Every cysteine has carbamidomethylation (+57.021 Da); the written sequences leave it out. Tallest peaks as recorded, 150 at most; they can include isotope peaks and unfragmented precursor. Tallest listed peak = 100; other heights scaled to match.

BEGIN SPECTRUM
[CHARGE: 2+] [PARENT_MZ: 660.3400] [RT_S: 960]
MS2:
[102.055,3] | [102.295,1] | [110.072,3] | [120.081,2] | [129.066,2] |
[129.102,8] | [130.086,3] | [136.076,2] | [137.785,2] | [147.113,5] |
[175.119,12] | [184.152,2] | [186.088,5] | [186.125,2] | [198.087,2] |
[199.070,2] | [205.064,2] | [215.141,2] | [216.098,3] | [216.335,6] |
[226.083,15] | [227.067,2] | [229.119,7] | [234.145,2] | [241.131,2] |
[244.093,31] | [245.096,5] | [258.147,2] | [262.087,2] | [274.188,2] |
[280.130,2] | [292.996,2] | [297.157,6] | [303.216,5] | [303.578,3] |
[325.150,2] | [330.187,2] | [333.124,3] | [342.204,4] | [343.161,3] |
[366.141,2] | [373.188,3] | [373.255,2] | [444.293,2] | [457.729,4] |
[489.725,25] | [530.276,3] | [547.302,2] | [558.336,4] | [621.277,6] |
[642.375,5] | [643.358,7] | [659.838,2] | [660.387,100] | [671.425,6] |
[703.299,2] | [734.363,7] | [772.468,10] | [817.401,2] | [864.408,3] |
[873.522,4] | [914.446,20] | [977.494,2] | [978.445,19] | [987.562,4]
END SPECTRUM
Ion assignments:
y1: 175.12
y2: 274.19
y3: 373.26
y4: 444.29
y5: 558.34
y6: 671.43
y7: 772.47
y8: 873.52
y9: 987.56
b2: 129.07
b3: 186.09
b4: 333.12
Putative peptide: AGGM[Oxidation]NTTLNAVVR
Conf.: 0.99
Alternative assignments: none
PTMs: oxidation on M4; Formula: C53H94N18O19S; Protein: 6-phosphofructokinase (H312_02188, A0A059EZS9); Observed mass: 1318.665 Da

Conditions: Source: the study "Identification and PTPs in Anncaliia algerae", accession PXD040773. Taxonomy: Anncaliia algerae. Conditions of this sample: material: purified polar tubes from germinated spores; extract: 2.5% SDS extract. The digest was prepared with trypsin. Tandem mass spectra were obtained on Q Exactive HF by means of HCD fragmentation.